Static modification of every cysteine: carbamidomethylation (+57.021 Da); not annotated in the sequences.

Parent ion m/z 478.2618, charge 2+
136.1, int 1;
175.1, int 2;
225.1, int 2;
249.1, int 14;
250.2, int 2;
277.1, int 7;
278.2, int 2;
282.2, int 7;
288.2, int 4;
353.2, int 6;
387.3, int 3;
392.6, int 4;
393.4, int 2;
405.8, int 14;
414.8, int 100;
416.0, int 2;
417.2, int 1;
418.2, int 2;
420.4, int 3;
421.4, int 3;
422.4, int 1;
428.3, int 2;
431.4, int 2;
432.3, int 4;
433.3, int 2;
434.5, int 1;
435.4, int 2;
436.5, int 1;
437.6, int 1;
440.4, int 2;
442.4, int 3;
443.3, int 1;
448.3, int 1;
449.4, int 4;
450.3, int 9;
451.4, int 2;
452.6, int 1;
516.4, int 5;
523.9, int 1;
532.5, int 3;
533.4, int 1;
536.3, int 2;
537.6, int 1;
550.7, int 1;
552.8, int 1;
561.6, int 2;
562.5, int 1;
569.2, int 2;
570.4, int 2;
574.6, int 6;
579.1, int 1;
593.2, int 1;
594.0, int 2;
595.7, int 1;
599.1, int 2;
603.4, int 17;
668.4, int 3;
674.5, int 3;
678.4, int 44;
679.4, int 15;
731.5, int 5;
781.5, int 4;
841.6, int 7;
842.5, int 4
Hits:
1. (fo)-VPGASEVIR: good
Molecular formula: C41H70N12O14
Monoisotopic mass: 954.5134 Da
Mass error: -4.6 ppm
Bonds covered: 8 of 8
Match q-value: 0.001
Measured neutral mass: 954.509 Da
Fragment matches: 175.1 = y1 | 288.2 = y2 | 387.3 = y3 | 516.4 = y4 | 603.4 = y5 | 674.5 = y6 | 731.5 = y7 | 414.8 = y8^2 | 282.2 = b3 | 353.2 = b4 | 440.4 = b5 | 668.4 = b7 | 781.5 = b8 | 405.8 = y8-H2O^2

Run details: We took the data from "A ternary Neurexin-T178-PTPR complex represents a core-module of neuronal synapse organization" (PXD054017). Organisms in this study: Mus musculus and Rattus norvegicus. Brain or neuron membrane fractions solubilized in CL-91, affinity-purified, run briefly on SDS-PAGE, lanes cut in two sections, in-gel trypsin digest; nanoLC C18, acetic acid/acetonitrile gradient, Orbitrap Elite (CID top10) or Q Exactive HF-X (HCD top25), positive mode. Sample conditions: material: brain membrane fraction; treatment: affinity purification with anti-NRX3; method: Orbitrap Elite, CID top10. Proteins were digested with trypsin. MS2 fragmentation method: CID. Fragment m/z values are accurate only to about 0.5.